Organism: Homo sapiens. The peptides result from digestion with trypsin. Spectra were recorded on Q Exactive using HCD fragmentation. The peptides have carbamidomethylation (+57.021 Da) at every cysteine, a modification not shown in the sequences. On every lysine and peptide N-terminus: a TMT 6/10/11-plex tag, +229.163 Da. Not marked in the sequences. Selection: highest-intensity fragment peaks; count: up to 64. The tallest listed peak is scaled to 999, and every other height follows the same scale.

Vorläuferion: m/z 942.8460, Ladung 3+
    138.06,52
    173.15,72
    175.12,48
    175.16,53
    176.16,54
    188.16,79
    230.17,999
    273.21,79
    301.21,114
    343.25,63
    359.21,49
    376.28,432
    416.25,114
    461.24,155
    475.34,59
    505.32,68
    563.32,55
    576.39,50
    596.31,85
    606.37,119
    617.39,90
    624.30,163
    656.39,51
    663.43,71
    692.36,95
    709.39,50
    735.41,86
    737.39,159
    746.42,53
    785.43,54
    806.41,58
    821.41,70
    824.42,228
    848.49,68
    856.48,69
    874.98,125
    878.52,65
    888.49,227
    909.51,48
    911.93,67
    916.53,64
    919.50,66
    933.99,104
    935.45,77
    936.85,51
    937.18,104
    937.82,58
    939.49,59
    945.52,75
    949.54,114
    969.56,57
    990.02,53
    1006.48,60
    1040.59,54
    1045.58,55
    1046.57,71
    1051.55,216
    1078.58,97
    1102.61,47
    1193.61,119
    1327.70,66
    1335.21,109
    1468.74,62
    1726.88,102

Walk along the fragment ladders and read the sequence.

Charge 3+ and m/z 942.8460 put the neutral mass of the precursor at 2825.516 Da.

y ions in order from the C-terminus, measured from water plus a proton (19.018):
y1 376.28: +357.26 = K(+229.16)
y2 505.32: +129.04 = E
y3 606.37: +101.05 = T
y4 735.41: +129.04 = E
y5 848.49: +113.08 = L/I
y6 949.54: +101.05 = T
y7 1078.58: +129.04 = E
y8 1193.61: +115.03 = D
Gap between the last y ion and the whole peptide (MH+): 1632.91 = an unresolved gap

The b series is read from the N-terminus and starts from a proton (1.007):
b1 301.21: +300.20 = A with the terminal +229.16
b2 461.24: +160.03 = C(+57.02)
b3 624.30: +163.06 = Y
b4 737.39: +113.09 = L/I
b5 824.42: +87.03 = S
b7 1051.55: +227.13 = tentatively A + R, or L/I + N, or Q + V, order unknown

b 1051.55 plus y 1193.61 differs from the neutral mass plus two protons by 582.37 = an unresolved gap

From these steps alone: ACYLS[227.13 Da][582.37 Da]DETLETEK. I and L are not distinguished.

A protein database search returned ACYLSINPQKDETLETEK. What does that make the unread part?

IN weighs 227.127, for the gap of 227.13.
PQK[+229.1629] weighs 582.369, for the gap of 582.37.
Whole peptide: calculated 2825.509 Da, measured 2825.516.

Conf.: almost certain
Labelled peaks:
230.17 whole tag
376.28 y1
824.42 b5
888.49 y11^2
1051.55 b7
624.30 b3
737.39 b4
461.24 b2
874.98 b11^2
1193.61 y8
606.37 y3
949.54 y6
301.21 b1
937.18 precursor-NH3^3
1078.58 y7
735.41 y4
596.31 a3
273.21 a1
945.52 y12^2
1046.57 b14^2
505.32 y2
848.49 y5
919.50 b6-H2O
939.49 b12^2
806.41 b5-H2O
1045.58 y14^2
990.02 b13^2
936.85 precursor-H2O^3
709.39 a4
Probably co-isolated: WFEENASQSTVK (2+, m/z 942.50): y2 475.34, b2 563.32, y3 576.39, y4 663.43, b3 692.36, b4 821.41, y6 878.52, b5 935.45, b6 1006.48